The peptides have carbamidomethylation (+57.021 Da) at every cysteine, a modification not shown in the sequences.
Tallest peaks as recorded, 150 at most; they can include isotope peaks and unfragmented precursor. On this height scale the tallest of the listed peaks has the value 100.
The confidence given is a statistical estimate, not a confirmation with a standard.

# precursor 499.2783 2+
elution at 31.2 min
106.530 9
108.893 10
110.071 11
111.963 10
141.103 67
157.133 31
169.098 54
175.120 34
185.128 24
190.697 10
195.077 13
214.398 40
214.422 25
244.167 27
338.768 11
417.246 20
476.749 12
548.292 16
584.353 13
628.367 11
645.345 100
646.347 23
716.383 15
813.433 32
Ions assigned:
m/z 175.120: y1+
m/z 417.246: y3+
m/z 548.292: y4+
m/z 645.345: y5+
m/z 716.383: y6+
m/z 813.433: y7+
m/z 185.128: b2+
m/z 157.133: a2+
m/z 141.103: internal AP-CO
m/z 169.098: internal AP
m/z 646.347: y5+ 13C
Rank 1: LAPAPMLER (confident, 99%)
Modifications: none
Calculated mass: 996.5426 Da
Precursor error: -0.6 ppm
Intensity explained: 67%
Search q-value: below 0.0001
Organism: Mycobacterium tuberculosis
Measured neutral mass: 996.542 Da
Residues the ladder does not order: L1-A2, L7-E8

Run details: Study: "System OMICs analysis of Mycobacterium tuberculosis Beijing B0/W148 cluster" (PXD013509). Species: Mycobacterium tuberculosis. Cells grown statically in Middlebrook 7H9 with OADC, bead-beating lysis, SDS/DTT, 1D SDS-PAGE, in-gel trypsin digestion (fractionated or total load), C18 cleanup; nano-LC C18 with Q Exactive HF, data-dependent top-25 HCD. Digestion was done with trypsin.